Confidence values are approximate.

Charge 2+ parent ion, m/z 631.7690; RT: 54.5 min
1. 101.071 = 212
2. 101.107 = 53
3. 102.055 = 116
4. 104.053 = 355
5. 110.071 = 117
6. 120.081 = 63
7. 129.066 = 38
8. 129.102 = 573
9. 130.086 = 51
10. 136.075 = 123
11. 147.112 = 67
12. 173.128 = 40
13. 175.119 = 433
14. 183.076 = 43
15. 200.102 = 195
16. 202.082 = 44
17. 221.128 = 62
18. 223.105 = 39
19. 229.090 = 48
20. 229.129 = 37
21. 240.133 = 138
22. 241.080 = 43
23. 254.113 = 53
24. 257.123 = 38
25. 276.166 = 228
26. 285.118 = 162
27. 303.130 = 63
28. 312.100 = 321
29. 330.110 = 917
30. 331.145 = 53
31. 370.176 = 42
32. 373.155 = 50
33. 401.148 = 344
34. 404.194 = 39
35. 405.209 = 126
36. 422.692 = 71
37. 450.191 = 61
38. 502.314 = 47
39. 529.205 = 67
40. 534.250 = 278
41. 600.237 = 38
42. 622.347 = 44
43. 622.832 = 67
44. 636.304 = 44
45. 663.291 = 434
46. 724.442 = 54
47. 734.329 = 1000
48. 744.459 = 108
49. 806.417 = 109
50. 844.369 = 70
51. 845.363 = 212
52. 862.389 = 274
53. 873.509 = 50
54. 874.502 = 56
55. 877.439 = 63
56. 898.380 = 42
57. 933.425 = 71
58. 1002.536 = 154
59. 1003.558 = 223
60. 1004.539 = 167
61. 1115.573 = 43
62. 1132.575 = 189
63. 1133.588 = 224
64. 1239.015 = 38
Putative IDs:
- (pyro)-QSMAQAEEETR - 99%
Precursor mass error: -0.8 ppm
Bonds covered: 8 of 10
From protein: RNA polymerase II elongation factor ELL (Ell, O08856)
Organism: Mus musculus
Neutral mass: 1261.523 Da
Order not fixed by the main ion series: Q1-M3
Fragment annotation:
101.07	imm(Q)
102.06	imm(E)
104.05	imm(M)
175.12	y1
200.10	int(AQ)
276.17	y2
312.10	b3-H2O
330.11	b3
331.15	int(MAQ)
373.16	a4
401.15	b4
405.21	y3
422.69	y7-H2O^2
529.21	b5
534.25	y4
600.24	b6
663.29	y5
734.33	y6
844.37	y7-H2O
845.36	y7-NH3
862.39	y7
933.43	y8

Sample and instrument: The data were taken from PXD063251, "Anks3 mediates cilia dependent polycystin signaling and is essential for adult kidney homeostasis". Sample: Mus musculus. Digested with trypsin. Measured on Q Exactive Plus.